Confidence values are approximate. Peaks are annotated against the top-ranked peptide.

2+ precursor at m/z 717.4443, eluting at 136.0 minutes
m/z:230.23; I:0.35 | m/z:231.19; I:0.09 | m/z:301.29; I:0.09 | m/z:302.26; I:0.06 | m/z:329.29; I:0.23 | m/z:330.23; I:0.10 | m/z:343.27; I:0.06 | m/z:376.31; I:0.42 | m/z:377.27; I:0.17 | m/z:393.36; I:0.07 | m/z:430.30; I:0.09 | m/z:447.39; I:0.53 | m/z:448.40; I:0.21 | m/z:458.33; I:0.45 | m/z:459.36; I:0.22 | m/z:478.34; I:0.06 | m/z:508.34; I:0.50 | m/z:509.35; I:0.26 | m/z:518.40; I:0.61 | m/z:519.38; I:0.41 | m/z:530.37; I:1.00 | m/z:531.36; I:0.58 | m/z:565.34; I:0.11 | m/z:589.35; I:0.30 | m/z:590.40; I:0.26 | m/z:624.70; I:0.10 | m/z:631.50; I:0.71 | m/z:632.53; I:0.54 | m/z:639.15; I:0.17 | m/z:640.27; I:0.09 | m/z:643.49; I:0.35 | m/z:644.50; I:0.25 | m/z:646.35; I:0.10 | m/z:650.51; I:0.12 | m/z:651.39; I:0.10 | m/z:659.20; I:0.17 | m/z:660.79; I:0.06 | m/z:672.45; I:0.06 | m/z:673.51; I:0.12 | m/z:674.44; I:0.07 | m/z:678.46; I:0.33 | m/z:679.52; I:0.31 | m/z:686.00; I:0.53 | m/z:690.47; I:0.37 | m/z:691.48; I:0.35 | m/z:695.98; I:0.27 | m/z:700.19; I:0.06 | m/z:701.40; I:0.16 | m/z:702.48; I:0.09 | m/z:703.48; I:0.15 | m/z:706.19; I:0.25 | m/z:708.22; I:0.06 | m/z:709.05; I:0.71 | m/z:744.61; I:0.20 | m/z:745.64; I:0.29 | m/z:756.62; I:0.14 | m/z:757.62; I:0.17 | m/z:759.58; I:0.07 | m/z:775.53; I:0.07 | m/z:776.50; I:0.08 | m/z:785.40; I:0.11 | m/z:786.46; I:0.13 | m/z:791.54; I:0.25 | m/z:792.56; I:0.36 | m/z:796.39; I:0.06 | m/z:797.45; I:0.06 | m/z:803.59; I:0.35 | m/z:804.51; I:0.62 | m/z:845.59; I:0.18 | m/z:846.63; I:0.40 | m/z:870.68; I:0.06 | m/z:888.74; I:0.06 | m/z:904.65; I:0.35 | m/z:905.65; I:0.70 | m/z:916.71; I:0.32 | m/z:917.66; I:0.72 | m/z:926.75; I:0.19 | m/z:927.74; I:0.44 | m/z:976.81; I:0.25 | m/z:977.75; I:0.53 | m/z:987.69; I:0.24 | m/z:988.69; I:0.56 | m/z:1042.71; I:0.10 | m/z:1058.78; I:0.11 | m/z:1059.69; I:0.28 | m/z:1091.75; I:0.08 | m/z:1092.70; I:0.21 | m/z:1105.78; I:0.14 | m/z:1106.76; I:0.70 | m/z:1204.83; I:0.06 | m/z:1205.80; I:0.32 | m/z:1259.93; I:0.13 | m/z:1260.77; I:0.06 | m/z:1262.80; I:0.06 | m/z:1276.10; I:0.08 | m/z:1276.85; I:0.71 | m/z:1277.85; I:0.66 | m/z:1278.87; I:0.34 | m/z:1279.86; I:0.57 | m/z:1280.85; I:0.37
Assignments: 376.31 y1 +K[TMT6plex]; 447.39 y2 +A; 518.40 y3 +A; 631.50 y4 +I; 744.61 y5 +I; 845.59 y6 +T; 1105.78 y8 +EM; 329.29 b1 +[TMT6plex]-V; 458.33 b2 +E; 589.35 b3 +M; 690.47 b4 +T; 803.59 b5 +I; 916.71 b6 +I; 987.69 b7 +A; 1058.78 b8 +A; 672.45 b4-H2O; 785.40 b5-H2O; 301.29 a1; 775.53 a5; 430.30 a2 or y2-NH3; 448.40 y2 iso1
Potential peptides: {"[TMT6plex]-VEMTIIAAK[TMT6plex]": "high, 99%"}
Mods: a TMT 6/10/11-plex tag on the N-terminus and a TMT 6/10/11-plex tag on K9
Molecular formula: C59[13C]8H118N12[15N]2O17S
Error: +0.8 ppm
Explained intensity: 22%
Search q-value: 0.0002
Taxon: Homo sapiens
Measured neutral mass: 1432.874 Da

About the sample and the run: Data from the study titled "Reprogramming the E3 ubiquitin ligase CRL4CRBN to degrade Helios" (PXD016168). The sample derives from Homo sapiens. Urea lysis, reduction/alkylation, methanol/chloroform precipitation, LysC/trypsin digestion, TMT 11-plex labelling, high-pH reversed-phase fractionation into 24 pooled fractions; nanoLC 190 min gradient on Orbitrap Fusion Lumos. The proteins had been digested by trypsin. Instrument used: Orbitrap Fusion Lumos. Fragmentation used: CID. Fragments were measured at unit resolution, so match them within 0.5 m/z.